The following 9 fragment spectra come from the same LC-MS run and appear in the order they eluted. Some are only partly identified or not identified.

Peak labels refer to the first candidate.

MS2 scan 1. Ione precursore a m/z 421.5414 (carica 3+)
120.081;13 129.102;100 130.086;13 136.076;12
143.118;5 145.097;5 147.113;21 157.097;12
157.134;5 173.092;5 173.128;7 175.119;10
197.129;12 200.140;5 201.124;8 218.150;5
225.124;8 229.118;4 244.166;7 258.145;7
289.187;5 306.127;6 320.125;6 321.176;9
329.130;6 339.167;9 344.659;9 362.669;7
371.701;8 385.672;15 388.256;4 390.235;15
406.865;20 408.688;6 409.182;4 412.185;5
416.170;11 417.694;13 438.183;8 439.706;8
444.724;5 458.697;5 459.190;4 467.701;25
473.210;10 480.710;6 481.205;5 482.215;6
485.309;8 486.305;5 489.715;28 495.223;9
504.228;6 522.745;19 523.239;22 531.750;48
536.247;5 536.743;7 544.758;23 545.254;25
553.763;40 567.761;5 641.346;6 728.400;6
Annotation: no assignments
Candidates, best first: unknown

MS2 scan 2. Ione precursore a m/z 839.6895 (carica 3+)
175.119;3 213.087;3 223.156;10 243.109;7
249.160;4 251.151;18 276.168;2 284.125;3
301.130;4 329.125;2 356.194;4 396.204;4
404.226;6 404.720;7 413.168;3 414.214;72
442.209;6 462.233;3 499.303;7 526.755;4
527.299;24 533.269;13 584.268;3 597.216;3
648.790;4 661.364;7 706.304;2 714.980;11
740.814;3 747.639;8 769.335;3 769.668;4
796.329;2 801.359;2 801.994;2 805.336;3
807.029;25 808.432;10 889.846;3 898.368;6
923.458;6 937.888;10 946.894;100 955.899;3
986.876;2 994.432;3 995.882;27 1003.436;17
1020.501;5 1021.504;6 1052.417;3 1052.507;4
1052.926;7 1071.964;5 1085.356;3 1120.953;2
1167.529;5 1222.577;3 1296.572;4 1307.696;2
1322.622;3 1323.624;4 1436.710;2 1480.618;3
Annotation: no assignments
Candidates, best first: no reliable match

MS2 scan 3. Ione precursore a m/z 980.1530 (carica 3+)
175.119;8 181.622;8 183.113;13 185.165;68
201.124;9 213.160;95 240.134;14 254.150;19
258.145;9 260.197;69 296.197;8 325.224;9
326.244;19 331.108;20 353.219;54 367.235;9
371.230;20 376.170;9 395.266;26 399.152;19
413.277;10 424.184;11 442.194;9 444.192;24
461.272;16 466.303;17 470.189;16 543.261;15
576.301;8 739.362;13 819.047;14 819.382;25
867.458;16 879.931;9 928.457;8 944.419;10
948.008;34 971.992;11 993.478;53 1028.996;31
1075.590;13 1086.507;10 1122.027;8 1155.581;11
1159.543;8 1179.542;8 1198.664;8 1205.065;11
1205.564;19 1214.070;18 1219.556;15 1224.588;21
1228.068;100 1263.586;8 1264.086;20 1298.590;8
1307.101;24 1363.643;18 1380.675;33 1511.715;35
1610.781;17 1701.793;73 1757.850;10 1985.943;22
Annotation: no assignments
Candidates, best first: none found

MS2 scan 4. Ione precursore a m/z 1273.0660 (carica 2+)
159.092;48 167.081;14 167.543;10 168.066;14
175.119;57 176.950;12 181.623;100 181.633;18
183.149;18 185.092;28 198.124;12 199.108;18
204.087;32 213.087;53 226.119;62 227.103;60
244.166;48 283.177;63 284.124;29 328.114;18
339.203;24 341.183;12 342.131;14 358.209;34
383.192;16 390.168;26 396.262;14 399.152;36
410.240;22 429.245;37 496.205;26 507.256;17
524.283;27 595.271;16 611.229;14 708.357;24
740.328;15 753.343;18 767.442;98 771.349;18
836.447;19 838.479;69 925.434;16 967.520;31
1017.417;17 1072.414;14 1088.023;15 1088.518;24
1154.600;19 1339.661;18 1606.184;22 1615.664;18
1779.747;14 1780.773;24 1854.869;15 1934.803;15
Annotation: no assignments
Candidates, best first: unknown

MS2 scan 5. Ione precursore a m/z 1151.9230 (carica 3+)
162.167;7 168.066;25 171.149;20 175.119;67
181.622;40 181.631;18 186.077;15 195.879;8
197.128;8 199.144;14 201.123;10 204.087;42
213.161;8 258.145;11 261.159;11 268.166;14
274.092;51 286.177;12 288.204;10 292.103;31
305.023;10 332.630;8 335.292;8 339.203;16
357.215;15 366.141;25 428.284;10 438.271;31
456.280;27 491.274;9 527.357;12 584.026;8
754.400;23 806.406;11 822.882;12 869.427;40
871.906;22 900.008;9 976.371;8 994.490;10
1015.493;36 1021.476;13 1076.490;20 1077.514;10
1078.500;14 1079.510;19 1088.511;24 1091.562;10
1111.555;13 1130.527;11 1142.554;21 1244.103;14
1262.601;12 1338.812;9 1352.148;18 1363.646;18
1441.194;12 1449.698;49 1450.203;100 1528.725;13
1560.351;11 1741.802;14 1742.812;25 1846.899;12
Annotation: no assignments
Candidates, best first: no reliable match

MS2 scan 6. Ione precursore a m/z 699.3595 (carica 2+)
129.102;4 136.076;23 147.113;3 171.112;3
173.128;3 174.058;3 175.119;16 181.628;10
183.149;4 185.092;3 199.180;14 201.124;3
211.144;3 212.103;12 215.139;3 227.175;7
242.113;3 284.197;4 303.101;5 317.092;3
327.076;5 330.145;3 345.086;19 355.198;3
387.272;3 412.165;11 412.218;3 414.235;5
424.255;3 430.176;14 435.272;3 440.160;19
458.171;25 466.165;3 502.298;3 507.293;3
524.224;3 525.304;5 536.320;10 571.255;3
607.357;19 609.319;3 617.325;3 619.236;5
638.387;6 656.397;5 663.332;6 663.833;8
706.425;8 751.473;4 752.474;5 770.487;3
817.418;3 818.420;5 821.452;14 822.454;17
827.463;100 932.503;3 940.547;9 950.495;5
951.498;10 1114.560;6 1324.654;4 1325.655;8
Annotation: no assignments
Candidates, best first: unassigned
Several fragments fit a peptide of similar m/z: LIGLSATLPNYEDVATFLR, charge 3, m/z 698.38; its peaks: y1 = 175.12, b2 = 227.18, b3 = 284.20, y3 = 435.27, y4 = 536.32, y5 = 607.36, b7 = 656.40, y6 = 706.43, y7 = 821.45, y8 = 950.50, y11 = 1324.65

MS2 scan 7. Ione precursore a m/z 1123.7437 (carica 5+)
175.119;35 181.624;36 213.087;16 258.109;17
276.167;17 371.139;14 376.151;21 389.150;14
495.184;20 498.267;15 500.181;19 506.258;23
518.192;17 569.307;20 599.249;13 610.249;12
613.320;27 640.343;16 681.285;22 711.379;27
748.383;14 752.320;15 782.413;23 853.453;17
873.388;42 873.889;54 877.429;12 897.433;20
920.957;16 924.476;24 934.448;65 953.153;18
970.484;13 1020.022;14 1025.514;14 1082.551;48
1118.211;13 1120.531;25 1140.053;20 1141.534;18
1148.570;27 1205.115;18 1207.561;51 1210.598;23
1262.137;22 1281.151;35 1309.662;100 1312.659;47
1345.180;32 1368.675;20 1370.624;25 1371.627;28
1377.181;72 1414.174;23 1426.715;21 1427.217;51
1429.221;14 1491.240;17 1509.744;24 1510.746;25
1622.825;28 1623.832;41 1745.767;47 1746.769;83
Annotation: no assignments
Candidates, best first: no peptide assigned
Several fragments fit a peptide of similar m/z: LGALEEPDVTGQLADLPDYYSWGEELTETR, charge 3, m/z 1123.20; its peaks: y1 = 175.12, y2 = 276.17, y4 = 506.26, b6 = 613.32, y6 = 748.38, y7 = 877.43, y8 = 934.45, b10 = 1025.51, y9 = 1120.53, y10 = 1207.56, b12 = 1210.60, y11 = 1370.62, b15 = 1509.74, b16 = 1622.83, y14 = 1745.77

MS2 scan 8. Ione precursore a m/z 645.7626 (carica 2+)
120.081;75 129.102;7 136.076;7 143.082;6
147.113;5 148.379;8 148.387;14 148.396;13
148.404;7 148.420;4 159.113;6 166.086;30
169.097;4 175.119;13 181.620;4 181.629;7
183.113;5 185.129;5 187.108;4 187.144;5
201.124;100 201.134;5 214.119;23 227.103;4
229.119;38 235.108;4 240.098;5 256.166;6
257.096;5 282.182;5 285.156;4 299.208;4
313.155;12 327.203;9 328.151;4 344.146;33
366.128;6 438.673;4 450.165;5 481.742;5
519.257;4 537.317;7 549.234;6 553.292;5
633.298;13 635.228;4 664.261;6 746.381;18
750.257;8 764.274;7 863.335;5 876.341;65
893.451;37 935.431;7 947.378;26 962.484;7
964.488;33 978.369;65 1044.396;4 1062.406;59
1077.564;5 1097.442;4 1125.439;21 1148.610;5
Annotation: no assignments
Candidates, best first: no peptide assigned

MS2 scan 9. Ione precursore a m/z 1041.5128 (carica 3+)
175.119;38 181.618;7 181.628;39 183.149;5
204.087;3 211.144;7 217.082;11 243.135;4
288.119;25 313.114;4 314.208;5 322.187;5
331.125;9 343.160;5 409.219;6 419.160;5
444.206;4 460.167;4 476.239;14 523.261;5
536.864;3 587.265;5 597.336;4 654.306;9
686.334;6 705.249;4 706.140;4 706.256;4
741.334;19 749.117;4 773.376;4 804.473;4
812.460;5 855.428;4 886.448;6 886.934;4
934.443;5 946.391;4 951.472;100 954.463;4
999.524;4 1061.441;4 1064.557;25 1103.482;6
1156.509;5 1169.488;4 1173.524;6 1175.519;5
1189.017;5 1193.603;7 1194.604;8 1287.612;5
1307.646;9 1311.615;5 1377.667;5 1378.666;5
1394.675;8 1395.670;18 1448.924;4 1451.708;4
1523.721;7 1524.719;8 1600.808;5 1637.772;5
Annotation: no assignments
Candidates, best first: no confident match

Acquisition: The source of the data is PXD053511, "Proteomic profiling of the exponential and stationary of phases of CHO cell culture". The sample analysed here came from Cricetulus griseus. A non-antibody-producing CHO-K1GS cell line was grown in shake flasks to compare the proteome of exponential and stationary growth phases. Cells were harvested at 96 h (exponential, n = 4 flasks) and at 168 h (stationary, n = 4 flasks) after seeding. Sample details: strain: CHO-K1GS (non-antibody producing); material: cell pellet; medium: CD FortiCHO with 4 mM L-glutamine; treatment: cycloheximide before harvest; dose: 100 µg/ml for 5 min; time: 96 h (exponential phase). The proteins had been digested by trypsin. MS/MS on Orbitrap Eclipse, fragmentation by HCD.